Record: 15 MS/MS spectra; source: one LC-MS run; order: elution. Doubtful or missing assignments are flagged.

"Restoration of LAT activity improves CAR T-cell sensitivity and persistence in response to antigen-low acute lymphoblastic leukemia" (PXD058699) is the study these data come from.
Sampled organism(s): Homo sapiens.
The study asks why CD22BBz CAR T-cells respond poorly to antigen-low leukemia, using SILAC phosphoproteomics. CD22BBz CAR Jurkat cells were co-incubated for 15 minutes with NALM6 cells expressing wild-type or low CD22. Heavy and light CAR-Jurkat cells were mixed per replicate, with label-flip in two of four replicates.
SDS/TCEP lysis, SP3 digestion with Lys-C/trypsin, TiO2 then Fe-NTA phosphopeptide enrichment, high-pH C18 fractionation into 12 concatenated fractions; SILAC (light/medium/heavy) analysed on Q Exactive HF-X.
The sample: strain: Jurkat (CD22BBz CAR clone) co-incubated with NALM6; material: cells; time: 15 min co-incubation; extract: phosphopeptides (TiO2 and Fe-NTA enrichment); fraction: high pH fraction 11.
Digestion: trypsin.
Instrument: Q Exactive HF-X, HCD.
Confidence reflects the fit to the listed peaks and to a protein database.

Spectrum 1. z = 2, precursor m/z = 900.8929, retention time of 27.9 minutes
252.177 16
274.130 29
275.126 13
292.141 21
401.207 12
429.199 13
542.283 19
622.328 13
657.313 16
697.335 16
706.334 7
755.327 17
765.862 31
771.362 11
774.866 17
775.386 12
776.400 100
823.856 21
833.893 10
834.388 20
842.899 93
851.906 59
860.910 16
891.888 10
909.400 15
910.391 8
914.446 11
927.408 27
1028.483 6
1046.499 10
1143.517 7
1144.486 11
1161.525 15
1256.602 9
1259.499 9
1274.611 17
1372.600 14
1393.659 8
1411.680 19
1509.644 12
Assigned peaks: 252.177 (y2), 274.130 (b3-H2O), 275.126 (int HH), 292.141 (b3), 401.207 (a4), 429.199 (b4), 542.283 (b5), 622.328 (y6), 657.313 (b6), 706.334 (y14-H3PO4²⁺), 755.327 (y14²⁺), 771.362 (b7), 774.866 (y15-H3PO4²⁺), 776.400 (y8), 823.856 (y15²⁺), 851.906 (p-H3PO4²⁺), 891.888 (p-H2O²⁺), 927.408 (b9-H3PO4), 1046.499 (y11-H3PO4), 1144.486 (y11), 1161.525 (y12-H3PO4), 1259.499 (y12), 1274.611 (y13-H3PO4), 1372.600 (y13), 1411.680 (y14-H3PO4), 1509.644 (y14)
Match: GPHHLDNSS(+79.97)PGPGSEAR(+6.02)
Confidence in the match: good
Close rivals: GPHHLDNS(+79.97)SPGPGSEAR(+6.02), speculative
The doubt is over which residue is modified.
Error: +1.6 ppm | Share of listed intensity explained: 67% | Protein match: Ataxin-2-like protein (ATXN2L, Q8WWM7) | Organism: Homo sapiens

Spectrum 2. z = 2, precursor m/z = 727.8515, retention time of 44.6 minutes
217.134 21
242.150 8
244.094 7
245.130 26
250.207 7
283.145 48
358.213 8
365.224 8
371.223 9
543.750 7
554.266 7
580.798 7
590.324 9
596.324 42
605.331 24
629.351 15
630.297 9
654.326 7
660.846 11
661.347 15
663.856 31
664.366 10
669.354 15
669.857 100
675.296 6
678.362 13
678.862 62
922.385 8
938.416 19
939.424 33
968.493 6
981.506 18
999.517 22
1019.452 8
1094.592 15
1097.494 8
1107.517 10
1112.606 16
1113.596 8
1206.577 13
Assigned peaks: 217.134 (a2), 245.130 (b2), 250.207 (y2), 358.213 (b3), 554.266 (b10-H3PO4²⁺), 605.331 (y11-H3PO4²⁺), 654.326 (y11²⁺), 675.296 (b6), 678.862 (p-H3PO4²⁺), 999.517 (y9-H3PO4), 1097.494 (y9), 1107.517 (b10-H3PO4), 1112.606 (y10-H3PO4), 1206.577 (b11-H3PO4)
Match: FPISDDR(+6.02)NSS(+79.97)VK(+4.03)
Confidence in the match: tentative
Close rivals: FPISDDR(+6.02)NS(+79.97)SVK(+4.03), speculative; FPIS(+79.97)DDR(+6.02)NSSVK(+4.03), speculative
The doubt is over which residue is modified.
Protein match: Kinesin-like protein KIF20B (KIF20B, Q96Q89) | Organism: Homo sapiens

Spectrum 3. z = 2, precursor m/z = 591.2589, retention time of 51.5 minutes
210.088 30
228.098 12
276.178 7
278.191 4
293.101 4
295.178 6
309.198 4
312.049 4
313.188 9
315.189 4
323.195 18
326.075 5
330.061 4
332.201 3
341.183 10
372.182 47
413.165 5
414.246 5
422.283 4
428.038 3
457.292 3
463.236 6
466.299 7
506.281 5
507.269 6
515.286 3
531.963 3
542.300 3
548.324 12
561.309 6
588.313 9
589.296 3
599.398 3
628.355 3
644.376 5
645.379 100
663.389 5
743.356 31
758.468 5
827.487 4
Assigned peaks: 228.098 (b3-H3PO4), 309.198 (y2), 323.195 (y6-H3PO4²⁺), 326.075 (b3), 341.183 (b4-H3PO4), 372.182 (y6²⁺), 422.283 (y3), 463.236 (y8-H3PO4²⁺), 548.324 (y5-H3PO4), 645.379 (y6-H3PO4), 743.356 (y6), 758.468 (y7-H3PO4)
Match: ASS(+79.97)LPGS(+79.97)LQR(+6.02)
Confidence in the match: tentative
Close rivals: AS(+79.97)SLPGS(+79.97)LQR(+6.02), tentative
The doubt is over which residue is modified.
Protein match: CLIP-associating protein 2 (CLASP2, O75122) | Organism: Homo sapiens

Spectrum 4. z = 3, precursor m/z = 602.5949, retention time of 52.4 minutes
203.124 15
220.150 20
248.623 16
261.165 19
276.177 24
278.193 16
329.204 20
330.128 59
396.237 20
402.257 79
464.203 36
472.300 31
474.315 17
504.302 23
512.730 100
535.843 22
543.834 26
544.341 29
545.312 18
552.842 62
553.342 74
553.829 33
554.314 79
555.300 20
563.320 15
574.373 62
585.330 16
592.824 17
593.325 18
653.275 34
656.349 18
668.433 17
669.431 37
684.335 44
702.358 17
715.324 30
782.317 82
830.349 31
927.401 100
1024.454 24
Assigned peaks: 329.204 (b3-H3PO4), 330.128 (b2), 464.203 (y7²⁺), 512.730 (y8²⁺), 555.300 (b5-H3PO4), 653.275 (b5), 684.335 (b6-H3PO4), 715.324 (y5), 782.317 (b6), 830.349 (y6), 927.401 (y7), 1024.454 (y8)
Match: R(+6.02)S(+79.97)PPEEPPDFC(+57.02)C(+57.02)PK(+4.03)
Confidence in the match: firm
Close rivals: none found
Error: +3.9 ppm | Share of listed intensity explained: 41% | Protein match: NF-kappa-B essential modulator (IKBKG, Q9Y6K9) | Organism: Homo sapiens

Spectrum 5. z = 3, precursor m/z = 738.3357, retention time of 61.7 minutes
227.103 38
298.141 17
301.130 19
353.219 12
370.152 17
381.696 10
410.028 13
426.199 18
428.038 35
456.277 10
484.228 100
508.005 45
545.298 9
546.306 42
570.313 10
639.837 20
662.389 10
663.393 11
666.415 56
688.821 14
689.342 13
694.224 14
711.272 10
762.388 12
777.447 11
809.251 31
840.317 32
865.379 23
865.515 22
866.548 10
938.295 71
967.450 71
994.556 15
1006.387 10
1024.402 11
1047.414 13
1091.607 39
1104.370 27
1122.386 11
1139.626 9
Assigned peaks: 227.103 (int PE), 298.141 (int PEA), 301.130 (b2), 353.219 (int PIAA), 370.152 (b3-H3PO4), 426.199 (int PEAQ), 456.277 (y4), 546.306 (y10²⁺), 666.415 (y6), 694.224 (b5), 711.272 (b6-H3PO4), 777.447 (y7-NH3), 809.251 (b6), 840.317 (b7-H3PO4), 865.515 (y8), 938.295 (b7), 994.556 (y9), 1024.402 (b9-H3PO4), 1091.607 (y10), 1104.370 (b9-H2O), 1122.386 (b9)
Match: HYS(+79.97)PEDEPSPEAQPIAAYK(+4.03)
Confidence in the match: good
Close rivals: none found
Error: +8.5 ppm | Share of listed intensity explained: 54% | Protein match: Uncharacterized protein FLJ45252 (Q6ZSR9) | Organism: Homo sapiens

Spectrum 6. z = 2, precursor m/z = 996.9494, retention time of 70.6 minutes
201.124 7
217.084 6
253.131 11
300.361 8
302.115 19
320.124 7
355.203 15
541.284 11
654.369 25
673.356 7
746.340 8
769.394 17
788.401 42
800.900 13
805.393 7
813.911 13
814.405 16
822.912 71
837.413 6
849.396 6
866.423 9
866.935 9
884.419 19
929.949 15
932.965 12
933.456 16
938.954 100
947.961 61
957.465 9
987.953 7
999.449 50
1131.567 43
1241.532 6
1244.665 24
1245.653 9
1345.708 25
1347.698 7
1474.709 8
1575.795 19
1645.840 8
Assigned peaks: 320.124 (b3-H3PO4), 355.203 (y3), 541.284 (y4), 654.369 (y5), 673.356 (y11²⁺), 769.394 (y6), 788.401 (y13²⁺), 822.912 (y14-H3PO4²⁺), 866.423 (y7-H2O), 884.419 (y7), 947.961 (p-H3PO4²⁺), 987.953 (p-H2O²⁺), 999.449 (y8), 1131.567 (y9), 1244.665 (y10), 1345.708 (y11), 1575.795 (y13)
Match: YSS(+79.97)TETLK(+4.03)DDDLWSSR(+6.02)
Confidence in the match: firm
Close rivals: none found
Error: +4.2 ppm | Share of listed intensity explained: 58% | Protein match: Rho guanine nucleotide exchange factor 17 (ARHGEF17, Q96PE2) | Organism: Homo sapiens

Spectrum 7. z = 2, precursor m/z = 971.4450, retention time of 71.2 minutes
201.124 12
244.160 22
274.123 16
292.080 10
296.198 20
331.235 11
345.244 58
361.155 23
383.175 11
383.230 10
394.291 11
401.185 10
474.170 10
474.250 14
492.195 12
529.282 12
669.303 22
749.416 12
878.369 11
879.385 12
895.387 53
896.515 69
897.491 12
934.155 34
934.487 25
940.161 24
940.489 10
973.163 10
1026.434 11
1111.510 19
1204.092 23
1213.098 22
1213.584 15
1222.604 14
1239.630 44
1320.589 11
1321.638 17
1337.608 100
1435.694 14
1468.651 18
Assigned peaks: 201.124 (b2), 296.198 (b3-H2O), 345.244 (y3), 361.155 (int SLC(+57.02)), 492.195 (int SLC(+57.02)M), 669.303 (y11²⁺), 879.385 (y7-NH3), 1111.510 (y9), 1239.630 (y11-H3PO4), 1320.589 (y11-NH3), 1337.608 (y11), 1468.651 (y12)
Match: ISLC(+57.02)MPESQQQNT(+79.97)PPK(+4.03)
Confidence in the match: good
Close rivals: none found
Error: +4.1 ppm | Share of listed intensity explained: 41% | Protein match: Probable JmjC domain-containing histone demethylation protein 2C (JMJD1C, Q15652) | Organism: Homo sapiens

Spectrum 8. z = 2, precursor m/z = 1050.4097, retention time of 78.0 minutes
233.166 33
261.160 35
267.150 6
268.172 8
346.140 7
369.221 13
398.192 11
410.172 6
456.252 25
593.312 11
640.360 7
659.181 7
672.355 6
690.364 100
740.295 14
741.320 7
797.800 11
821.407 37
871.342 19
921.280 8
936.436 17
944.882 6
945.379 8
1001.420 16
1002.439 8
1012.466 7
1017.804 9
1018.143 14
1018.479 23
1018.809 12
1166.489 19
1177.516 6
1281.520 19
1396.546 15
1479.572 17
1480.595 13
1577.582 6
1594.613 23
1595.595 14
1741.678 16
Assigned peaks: 233.166 (a2), 261.160 (b2), 268.172 (y2), 369.221 (y3), 410.172 (int FFD), 456.252 (y4), 593.312 (y5), 672.355 (y6-H2O), 690.364 (y6), 740.295 (y13-H3PO4²⁺), 797.800 (y14-H3PO4²⁺), 821.407 (y7), 871.342 (y15-H3PO4²⁺), 936.436 (y8), 944.882 (y16-H3PO4²⁺), 945.379 (y16-H3PO4²⁺ M+1), 1001.420 (p-H3PO4²⁺), 1166.489 (y10), 1281.520 (y11), 1396.546 (y12), 1479.572 (y13-H3PO4), 1594.613 (y14-H3PO4), 1741.678 (y15-H3PO4)
Match: IFFDT(+79.97)DDDDDMPHSTSR(+6.02)
Confidence in the match: firm
Close rivals: none found
Error: +6.0 ppm | Share of listed intensity explained: 74% | Protein match: E3 ubiquitin-protein ligase Praja-1 (PJA1, Q8NG27) | Organism: Homo sapiens

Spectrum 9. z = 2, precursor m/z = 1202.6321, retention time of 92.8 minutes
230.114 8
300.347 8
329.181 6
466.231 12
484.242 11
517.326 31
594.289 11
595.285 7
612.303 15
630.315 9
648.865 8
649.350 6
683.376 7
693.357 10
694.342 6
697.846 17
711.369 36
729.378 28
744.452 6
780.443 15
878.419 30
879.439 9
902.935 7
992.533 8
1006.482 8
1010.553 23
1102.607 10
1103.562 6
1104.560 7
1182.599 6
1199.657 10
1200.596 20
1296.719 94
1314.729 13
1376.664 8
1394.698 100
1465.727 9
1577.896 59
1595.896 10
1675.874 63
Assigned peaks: 230.114 (int TQ), 329.181 (int TQV), 484.242 (b5-H2O), 517.326 (y5), 612.303 (b6-H2O), 630.315 (b6), 648.865 (y14-H3PO4²⁺), 697.846 (y14²⁺), 711.369 (b7-H2O), 729.378 (b7), 780.443 (y8-H3PO4), 878.419 (y8), 992.533 (b10-H2O), 1006.482 (y10), 1010.553 (b10), 1102.607 (y12-H3PO4), 1182.599 (y12-H2O), 1199.657 (y13-H3PO4), 1200.596 (y12), 1296.719 (y14-H3PO4), 1376.664 (y14-H2O), 1394.698 (y14), 1465.727 (y15), 1577.896 (y17-H3PO4), 1675.874 (y17)
Match: EGTLTQVPLAPPPPGAPPS(+79.97)PAPAR(+6.02)
Confidence in the match: good
Close rivals: none found
Error: +8.4 ppm | Share of listed intensity explained: 83% | Protein match: Protein PRRC2A (PRRC2A, P48634) | Organism: Homo sapiens

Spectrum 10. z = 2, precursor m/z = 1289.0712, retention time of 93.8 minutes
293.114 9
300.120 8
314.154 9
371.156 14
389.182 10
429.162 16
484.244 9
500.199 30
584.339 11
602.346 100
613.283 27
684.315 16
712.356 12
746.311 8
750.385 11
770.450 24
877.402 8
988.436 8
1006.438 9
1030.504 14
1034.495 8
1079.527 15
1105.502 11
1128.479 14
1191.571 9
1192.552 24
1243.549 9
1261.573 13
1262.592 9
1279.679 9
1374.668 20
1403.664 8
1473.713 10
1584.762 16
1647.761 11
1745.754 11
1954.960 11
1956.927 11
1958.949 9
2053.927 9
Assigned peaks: 293.114 (b2), 300.120 (int PSD), 371.156 (int PSDA), 484.244 (int PSDAI), 584.339 (y5-H2O), 602.346 (y5), 613.283 (int PSDAIE), 746.311 (b7-H2O), 770.450 (y7), 877.402 (b8), 988.436 (b9-H2O), 1006.438 (b9), 1105.502 (b10), 1192.552 (y11), 1261.573 (y12-H3PO4), 1374.668 (y13-H3PO4), 1473.713 (y14-H3PO4)
Match: YETPSDAIEVIS(+79.97)PASS(+79.97)PAPPQEK(+4.03)
Confidence in the match: fair
Close rivals: YETPSDAIEVIS(+79.97)PAS(+79.97)SPAPPQEK(+4.03), speculative
The doubt is over which residue is modified.
Protein match: Nuclear receptor corepressor 1 (NCOR1, O75376) | Organism: Homo sapiens

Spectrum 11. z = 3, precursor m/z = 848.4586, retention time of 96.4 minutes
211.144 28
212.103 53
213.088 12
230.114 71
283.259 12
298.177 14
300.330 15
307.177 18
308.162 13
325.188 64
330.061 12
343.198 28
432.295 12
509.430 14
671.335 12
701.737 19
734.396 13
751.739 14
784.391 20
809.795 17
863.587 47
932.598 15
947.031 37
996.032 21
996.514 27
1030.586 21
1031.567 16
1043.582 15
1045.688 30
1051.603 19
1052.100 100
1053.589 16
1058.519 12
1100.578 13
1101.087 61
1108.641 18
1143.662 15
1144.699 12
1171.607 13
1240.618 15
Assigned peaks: 211.144 (int LP), 212.103 (b2-H2O), 213.088 (b2-NH3), 230.114 (b2), 283.259 (y2), 298.177 (int PIS), 325.188 (b3-H2O), 343.198 (b3), 432.295 (y7²⁺), 509.430 (y4), 734.396 (y21³⁺), 863.587 (y7), 932.598 (y8-H3PO4), 947.031 (y19-H3PO4²⁺), 996.032 (y19²⁺), 996.514 (b10-NH3), 1030.586 (y8), 1045.688 (y9-H3PO4), 1052.100 (y21-H3PO4²⁺), 1101.087 (y21²⁺), 1108.641 (y22-H3PO4²⁺), 1143.662 (y9)
Match: QTLPISGSQTGSSGVIS(+79.97)PQELLK(+4.03)K(+4.03)
Confidence in the match: good
Close rivals: none found
Error: +1.8 ppm | Share of listed intensity explained: 73% | Protein match: mRNA-decapping enzyme 1B (DCP1B, Q8IZD4) | Organism: Homo sapiens

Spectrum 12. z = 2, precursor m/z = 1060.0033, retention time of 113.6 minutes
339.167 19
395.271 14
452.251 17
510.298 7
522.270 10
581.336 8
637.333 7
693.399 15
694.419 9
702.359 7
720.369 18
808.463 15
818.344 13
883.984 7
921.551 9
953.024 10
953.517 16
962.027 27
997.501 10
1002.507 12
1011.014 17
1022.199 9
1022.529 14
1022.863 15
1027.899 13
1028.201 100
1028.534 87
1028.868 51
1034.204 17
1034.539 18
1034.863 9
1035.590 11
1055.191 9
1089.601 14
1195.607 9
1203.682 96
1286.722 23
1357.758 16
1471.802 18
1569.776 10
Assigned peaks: 339.167 (b4-H3PO4), 395.271 (y3), 452.251 (b5-H3PO4), 510.298 (y4), 581.336 (y5), 637.333 (b7-H3PO4), 694.419 (y6), 808.463 (y7), 818.344 (b8-H3PO4), 921.551 (y8), 1011.014 (p-H3PO4²⁺), 1035.590 (y9), 1089.601 (y10-NH3), 1203.682 (y11), 1286.722 (y12-H3PO4), 1357.758 (y13-H3PO4), 1471.802 (y14-H3PO4), 1569.776 (y14)
Match: T(+79.97)PASINAT(+79.97)PANINLADLTR(+6.02)
Confidence in the match: fair
Close rivals: TPAS(+79.97)INAT(+79.97)PANINLADLTR(+6.02), speculative
The doubt is over which residue is modified.
Protein match: Transcription elongation factor SPT6 (SUPT6H, Q7KZ85) | Organism: Homo sapiens

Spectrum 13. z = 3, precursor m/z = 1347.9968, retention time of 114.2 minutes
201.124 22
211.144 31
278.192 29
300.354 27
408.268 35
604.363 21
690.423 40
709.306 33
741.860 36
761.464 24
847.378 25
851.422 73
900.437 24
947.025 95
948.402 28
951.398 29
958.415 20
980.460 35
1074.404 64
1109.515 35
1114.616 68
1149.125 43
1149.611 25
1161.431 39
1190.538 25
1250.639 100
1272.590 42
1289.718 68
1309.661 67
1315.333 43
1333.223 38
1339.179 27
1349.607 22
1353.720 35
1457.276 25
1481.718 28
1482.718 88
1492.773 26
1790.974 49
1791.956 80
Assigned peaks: 201.124 (a2), 408.268 (y3), 947.025 (y17²⁺), 1114.616 (y20²⁺), 1149.125 (y21-H3PO4²⁺), 1289.718 (y24-H3PO4²⁺), 1315.333 (p-H3PO4³⁺), 1333.223 (y25-H3PO4²⁺), 1457.276 (y27-H3PO4²⁺), 1492.773 (y28-H3PO4²⁺)
Match: EVDWSQNTATFSPAIS(+79.97)PTHPGEGLVLR(+6.02)PLC(+57.02)TADLNR(+6.02)
Confidence in the match: tentative
Close rivals: none found

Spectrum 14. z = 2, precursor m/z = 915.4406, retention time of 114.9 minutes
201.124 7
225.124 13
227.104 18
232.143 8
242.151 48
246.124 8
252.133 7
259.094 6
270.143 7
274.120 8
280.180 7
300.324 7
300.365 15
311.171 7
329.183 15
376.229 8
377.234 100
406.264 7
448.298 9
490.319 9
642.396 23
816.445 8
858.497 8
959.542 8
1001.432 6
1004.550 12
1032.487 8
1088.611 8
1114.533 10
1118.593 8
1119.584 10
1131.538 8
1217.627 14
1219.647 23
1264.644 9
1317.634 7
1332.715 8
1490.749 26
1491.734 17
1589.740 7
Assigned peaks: 225.124 (b2-NH3), 227.104 (int PE), 242.151 (b2), 246.124 (int SW-CO), 259.094 (int EE), 274.120 (int SW), 280.180 (y2), 311.171 (b3-H2O), 329.183 (b3), 377.234 (y3), 490.319 (y4), 858.497 (y7-H3PO4), 1217.627 (y10-H3PO4), 1490.749 (y12-H3PO4)
Match: LQSWEETWS(+79.97)LIPEK(+4.03)
Confidence in the match: good
Close rivals: LQSWEET(+79.97)WSLIPEK(+4.03), speculative
The doubt is over which residue is modified.
Error: +4.4 ppm | Share of listed intensity explained: 53% | Protein match: Pleckstrin homology domain-containing family H member 3 (PLEKHH3, Q7Z736) | Organism: Homo sapiens

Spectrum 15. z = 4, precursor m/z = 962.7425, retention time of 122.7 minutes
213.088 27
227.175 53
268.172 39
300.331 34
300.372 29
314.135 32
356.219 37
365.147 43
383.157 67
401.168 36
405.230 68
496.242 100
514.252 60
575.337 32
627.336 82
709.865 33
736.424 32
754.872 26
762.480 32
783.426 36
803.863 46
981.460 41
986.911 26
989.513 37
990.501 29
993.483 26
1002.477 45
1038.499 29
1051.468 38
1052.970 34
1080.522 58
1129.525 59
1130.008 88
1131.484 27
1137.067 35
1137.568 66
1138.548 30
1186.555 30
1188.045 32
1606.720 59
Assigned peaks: 227.175 (b2), 356.219 (b3), 754.872 (y14-H3PO4²⁺), 762.480 (b7), 803.863 (y14²⁺), 981.460 (y17²⁺), 1606.720 (y14)
Match: LLEPPVLTLDPNDENLILEIPDEK(+4.03)EEATSNS(+79.97)PSK(+4.03)
Confidence in the match: speculative
Close rivals: LLEPPVLTLDPNDENLILEIPDEK(+4.03)EEATSNSPS(+79.97)K(+4.03), speculative; LLEPPVLTLDPNDENLILEIPDEK(+4.03)EEATS(+79.97)NSPSK(+4.03), speculative; LLEPPVLTLDPNDENLILEIPDEK(+4.03)EEAT(+79.97)SNSPSK(+4.03), speculative
The doubt is over which residue is modified.